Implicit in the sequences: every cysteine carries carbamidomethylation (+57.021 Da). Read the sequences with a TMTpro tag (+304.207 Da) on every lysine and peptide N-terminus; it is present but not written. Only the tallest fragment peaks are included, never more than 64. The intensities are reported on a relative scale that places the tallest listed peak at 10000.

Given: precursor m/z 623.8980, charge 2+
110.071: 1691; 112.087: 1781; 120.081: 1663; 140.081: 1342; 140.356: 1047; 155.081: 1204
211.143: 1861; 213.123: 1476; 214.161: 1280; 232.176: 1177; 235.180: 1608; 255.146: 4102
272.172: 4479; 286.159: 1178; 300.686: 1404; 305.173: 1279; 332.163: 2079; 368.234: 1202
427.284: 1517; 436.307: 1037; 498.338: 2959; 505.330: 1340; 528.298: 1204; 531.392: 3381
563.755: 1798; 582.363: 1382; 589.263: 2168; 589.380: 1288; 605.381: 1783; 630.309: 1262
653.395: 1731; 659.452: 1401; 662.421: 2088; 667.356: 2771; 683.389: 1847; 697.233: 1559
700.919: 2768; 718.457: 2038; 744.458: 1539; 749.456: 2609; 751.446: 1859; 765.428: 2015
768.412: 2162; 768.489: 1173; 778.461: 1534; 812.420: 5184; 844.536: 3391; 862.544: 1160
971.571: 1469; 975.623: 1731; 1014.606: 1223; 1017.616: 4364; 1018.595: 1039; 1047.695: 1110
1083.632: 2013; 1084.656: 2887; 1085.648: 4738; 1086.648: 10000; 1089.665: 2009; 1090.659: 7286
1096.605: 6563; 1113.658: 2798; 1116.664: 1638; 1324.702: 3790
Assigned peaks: 272.172 (y2 +PR); 498.338 (y4 +LL); 531.392 (b2 +LL); 662.421 (b3 +M); 749.456 (b4 +S); 862.544 (b5 +L); 975.623 (b6 +L); 255.146 (y2-17); 368.234 (y3-17); 844.536 (b5-18); 112.087 (imm(R-17))
Sequence: LLMSLLPR
Certainty: 98%
Modified residues: only the fixed ones | Formula: C51[13C]7H104N12[15N]2O13S | Monoisotopic mass: 1245.7804 Da | Mass error: +0.9 ppm | Backbone bonds with an ion: 5 of 7 | Organism: Homo sapiens | Measured neutral mass: 1245.781 Da

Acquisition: The sample derives from Homo sapiens. Experimental condition: run type: fraction series; material: spinal cord tissue; extract: high-pH reversed-phase peptide fraction; fraction: 62. Cleaved with trypsin. Acquisition details: instrument Orbitrap Astral, fragmentation HCD.